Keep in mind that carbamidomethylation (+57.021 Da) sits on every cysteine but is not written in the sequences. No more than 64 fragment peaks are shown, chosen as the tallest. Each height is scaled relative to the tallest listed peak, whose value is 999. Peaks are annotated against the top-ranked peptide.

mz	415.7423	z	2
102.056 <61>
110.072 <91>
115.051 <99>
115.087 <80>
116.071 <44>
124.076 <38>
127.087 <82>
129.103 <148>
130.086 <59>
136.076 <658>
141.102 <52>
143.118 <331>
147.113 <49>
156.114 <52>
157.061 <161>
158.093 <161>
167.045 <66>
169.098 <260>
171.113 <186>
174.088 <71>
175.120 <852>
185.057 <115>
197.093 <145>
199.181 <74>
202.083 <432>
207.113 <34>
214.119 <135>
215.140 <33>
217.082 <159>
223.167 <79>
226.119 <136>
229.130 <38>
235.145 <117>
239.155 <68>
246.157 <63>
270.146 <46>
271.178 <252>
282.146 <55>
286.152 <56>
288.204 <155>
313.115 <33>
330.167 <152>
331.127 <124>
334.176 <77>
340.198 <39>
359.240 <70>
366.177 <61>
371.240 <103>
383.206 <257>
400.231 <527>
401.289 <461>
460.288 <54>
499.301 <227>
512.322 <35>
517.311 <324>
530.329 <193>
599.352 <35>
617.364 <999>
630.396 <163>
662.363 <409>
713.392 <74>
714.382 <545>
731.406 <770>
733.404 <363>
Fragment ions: 175.120 y1+; 288.204 y2+; 401.289 y3+; 530.329 y4+; 617.364 y5+; 731.406 y6+; 214.119 b2+; 158.093 y1-NH3+; 271.178 y2-NH3+; 512.322 y4-H2O+; 599.352 y5-H2O+; 713.392 y6-H2O+; 714.382 y6-NH3+; 197.093 b2-NH3+; 217.082 int(SE); 313.115 int(NSE-H2O); 330.167 int(SEI); 331.127 int(NSE); 102.056 immonium E
Peptide candidates:
- VNSEIIR, high
Mods: none
Formula: C35H63N11O12
Explained intensity: 45%
Cleavages seen: 6 of 6
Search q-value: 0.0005
Neutral mass: 829.470 Da
Likely interfering peptide: SNLGTIAR, charge 2, m/z 416.24; its peaks: 202.083 b2+; 246.157 y2+; 359.240 y3+; 460.288 y4+; 517.311 y5+; 630.396 y6+

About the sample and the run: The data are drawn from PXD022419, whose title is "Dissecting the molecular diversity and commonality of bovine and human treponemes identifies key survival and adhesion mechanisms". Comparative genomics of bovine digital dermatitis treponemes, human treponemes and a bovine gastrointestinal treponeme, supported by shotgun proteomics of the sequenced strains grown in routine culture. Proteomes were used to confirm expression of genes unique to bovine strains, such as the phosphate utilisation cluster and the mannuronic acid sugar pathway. Digestion protease: trypsin. What were the spectra measured on? Q Exactive.